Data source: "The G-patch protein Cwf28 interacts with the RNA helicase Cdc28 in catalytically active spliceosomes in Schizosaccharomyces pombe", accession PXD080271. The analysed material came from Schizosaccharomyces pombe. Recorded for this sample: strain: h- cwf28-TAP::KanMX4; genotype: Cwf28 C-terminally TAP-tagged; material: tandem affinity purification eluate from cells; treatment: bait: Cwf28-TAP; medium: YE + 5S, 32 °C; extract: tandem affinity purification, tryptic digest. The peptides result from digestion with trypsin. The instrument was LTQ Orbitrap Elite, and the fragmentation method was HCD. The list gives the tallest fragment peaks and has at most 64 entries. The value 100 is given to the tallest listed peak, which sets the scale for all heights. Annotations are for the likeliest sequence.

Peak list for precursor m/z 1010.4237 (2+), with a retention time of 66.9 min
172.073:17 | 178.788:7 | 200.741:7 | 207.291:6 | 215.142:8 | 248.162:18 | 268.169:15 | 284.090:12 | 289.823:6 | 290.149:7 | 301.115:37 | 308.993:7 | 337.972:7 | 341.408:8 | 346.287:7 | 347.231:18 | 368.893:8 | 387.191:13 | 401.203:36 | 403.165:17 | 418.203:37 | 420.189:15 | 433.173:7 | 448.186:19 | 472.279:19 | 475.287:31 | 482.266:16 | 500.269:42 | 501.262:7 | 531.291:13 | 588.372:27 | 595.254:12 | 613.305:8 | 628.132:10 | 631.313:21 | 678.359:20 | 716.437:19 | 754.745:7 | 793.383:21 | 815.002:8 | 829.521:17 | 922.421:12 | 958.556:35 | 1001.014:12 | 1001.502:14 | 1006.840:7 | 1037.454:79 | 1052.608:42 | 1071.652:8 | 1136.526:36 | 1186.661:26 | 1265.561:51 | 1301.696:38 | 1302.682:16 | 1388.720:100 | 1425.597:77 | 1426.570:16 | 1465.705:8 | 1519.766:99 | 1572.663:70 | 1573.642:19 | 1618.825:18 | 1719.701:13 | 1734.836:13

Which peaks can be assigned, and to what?
b2: 172.073
b3-NH3: 284.090
y2: 290.149
b3: 301.115
y3: 418.203
a4: 420.189
b4: 448.186
y4: 531.291
b5: 595.254
y5: 678.359
y6: 793.383
y7: 922.421
y8: 1037.454
y9: 1136.526
y10: 1265.561
y11: 1425.597
y12: 1572.663
y13: 1719.701

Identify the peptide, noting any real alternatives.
{"GNEFFC[Carbamidomethyl]EVDEDFIQDR": "99%"}

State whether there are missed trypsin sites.
Zero.

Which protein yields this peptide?
Casein kinase II subunit beta (ckb1, P40232), residues 25 to 40.

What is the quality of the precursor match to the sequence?
theoretical_mz=1010.4231; error=+0.6 ppm.